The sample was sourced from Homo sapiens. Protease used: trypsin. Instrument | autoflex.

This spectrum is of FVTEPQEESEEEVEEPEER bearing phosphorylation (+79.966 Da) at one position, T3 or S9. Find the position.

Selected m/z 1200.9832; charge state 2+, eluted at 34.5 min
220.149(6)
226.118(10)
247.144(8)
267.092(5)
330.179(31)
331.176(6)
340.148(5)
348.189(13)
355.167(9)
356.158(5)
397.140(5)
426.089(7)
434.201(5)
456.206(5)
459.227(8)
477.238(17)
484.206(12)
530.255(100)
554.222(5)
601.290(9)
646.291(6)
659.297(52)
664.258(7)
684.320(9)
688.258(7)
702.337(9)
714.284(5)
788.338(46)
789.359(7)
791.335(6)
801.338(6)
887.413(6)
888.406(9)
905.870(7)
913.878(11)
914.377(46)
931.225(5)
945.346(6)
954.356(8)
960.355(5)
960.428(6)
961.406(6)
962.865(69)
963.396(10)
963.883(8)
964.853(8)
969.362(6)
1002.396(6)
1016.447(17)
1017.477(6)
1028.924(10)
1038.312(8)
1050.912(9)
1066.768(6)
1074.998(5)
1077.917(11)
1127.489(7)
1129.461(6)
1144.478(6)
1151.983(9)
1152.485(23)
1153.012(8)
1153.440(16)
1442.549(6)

S9 carries the modification: FVTEPQEES[+79.9663]EEEVEEPEER. Ion(s) b3 at 348.189, b4 at 477.238 and y15++ at 962.865: match for S9, no match for T3.

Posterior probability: 99%
Annotation: 530.255 y4, 962.865 y15++, 659.297 y5, 788.338 y6, 330.179 b3-H2O, 1152.485 precursor-H3PO4++ isotope, 1016.447 y8, 477.238 b4, 348.189 b3, 484.206 internal EPQE, 913.878 y15-H3PO4++, 1077.917 y17++, 226.118 internal PQ, 1028.924 y17-H3PO4++, 702.337 b6, 1151.983 precursor-H3PO4++, 247.144 b2, 459.227 b4-H2O, 954.356 y15-NH3++, 426.089 internal EES[+79.9663], 1127.489 y9-H2O, 960.428 b8, 887.413 y7, 456.206 internal TEPQ